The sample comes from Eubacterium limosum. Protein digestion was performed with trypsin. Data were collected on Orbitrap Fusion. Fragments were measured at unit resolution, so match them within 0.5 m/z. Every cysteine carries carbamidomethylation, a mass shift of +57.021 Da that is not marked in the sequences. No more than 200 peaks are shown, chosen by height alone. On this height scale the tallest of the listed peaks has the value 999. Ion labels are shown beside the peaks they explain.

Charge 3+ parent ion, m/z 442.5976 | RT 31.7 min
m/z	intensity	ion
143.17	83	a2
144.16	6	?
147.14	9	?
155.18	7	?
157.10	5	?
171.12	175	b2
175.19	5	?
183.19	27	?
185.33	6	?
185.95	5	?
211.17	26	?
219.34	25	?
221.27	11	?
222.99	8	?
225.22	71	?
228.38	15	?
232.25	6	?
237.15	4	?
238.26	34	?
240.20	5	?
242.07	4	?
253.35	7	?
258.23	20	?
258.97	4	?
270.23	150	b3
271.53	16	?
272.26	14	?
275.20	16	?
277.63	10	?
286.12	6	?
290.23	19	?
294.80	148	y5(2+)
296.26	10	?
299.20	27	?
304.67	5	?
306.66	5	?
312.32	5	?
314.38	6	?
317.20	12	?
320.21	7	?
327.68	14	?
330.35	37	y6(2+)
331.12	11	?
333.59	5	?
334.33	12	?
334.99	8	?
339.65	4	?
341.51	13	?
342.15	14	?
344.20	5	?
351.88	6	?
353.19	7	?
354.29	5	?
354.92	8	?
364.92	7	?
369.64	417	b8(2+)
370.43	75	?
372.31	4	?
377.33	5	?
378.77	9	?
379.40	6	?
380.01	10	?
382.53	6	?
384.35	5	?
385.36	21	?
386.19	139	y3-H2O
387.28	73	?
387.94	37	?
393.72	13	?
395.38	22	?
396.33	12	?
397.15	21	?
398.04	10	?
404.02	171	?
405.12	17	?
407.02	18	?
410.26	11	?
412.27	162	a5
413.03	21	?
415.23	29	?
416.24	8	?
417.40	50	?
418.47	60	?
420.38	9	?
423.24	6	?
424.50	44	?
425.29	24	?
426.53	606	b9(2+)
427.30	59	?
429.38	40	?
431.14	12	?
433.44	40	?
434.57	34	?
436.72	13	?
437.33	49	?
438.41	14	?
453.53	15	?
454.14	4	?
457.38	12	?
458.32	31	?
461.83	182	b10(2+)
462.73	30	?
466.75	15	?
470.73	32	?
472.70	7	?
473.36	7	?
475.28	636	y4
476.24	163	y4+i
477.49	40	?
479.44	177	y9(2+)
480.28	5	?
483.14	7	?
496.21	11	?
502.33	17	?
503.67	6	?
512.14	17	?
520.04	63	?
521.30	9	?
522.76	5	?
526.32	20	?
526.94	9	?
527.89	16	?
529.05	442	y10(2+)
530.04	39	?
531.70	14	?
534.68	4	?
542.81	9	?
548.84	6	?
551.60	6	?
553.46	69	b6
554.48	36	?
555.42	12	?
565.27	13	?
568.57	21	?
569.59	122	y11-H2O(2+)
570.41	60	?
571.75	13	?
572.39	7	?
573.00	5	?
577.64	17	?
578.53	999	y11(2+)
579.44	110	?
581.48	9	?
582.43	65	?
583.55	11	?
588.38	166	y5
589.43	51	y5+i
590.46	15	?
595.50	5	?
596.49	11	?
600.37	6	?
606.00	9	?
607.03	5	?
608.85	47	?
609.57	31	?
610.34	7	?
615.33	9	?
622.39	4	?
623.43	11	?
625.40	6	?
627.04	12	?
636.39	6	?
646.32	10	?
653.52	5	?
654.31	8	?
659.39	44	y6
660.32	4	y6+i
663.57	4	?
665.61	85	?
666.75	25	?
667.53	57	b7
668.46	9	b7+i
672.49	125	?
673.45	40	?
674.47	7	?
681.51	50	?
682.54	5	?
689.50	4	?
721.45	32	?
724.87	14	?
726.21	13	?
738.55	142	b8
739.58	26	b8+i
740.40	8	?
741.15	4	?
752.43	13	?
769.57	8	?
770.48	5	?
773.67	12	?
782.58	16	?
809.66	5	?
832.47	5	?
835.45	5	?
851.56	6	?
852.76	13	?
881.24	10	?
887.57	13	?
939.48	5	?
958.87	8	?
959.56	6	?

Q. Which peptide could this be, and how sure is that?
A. GLVVALNAIAEQK
Probability correct: 99%
Other candidates: -

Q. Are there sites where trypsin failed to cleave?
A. Zero.